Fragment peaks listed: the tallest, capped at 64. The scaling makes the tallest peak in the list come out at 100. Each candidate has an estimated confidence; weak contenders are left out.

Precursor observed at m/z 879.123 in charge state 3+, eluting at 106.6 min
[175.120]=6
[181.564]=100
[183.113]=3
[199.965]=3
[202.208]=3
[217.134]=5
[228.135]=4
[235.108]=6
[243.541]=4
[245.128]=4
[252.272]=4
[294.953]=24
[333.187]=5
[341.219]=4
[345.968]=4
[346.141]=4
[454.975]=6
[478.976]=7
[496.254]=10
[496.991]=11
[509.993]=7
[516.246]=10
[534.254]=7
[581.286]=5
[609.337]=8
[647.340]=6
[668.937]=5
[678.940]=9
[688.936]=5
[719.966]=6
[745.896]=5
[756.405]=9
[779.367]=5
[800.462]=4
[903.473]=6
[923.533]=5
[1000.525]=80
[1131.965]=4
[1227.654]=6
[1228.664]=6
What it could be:
- DFTK[+42.0106]ILDLYEQGK[+42.0106]PFFLYTGR, 90%
Share of listed intensity explained: 41%
Organism: Saccharomyces cerevisiae
Residues the ladder does not order: D1-K4, L6-Q11, G12-K13, T19-G20
Fragment matches: y1 at 175.120; a2 at 235.108; y3 at 333.187; b3-H2O at 346.141; y4 at 496.254; b4-H2O at 516.246; b4 at 534.254; y5 at 609.337; b5 at 647.340; y6 at 756.405; y7 at 903.473; y8 at 1000.525; y10 at 1227.654; y10+i at 1228.664

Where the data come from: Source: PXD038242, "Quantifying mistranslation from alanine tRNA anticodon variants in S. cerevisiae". organism=Saccharomyces cerevisiae. Sample conditions: material: cells; medium: medium lacking leucine and uracil. For digestion, trypsin was used. Instrument used: Orbitrap Eclipse. Fragmentation used: HCD.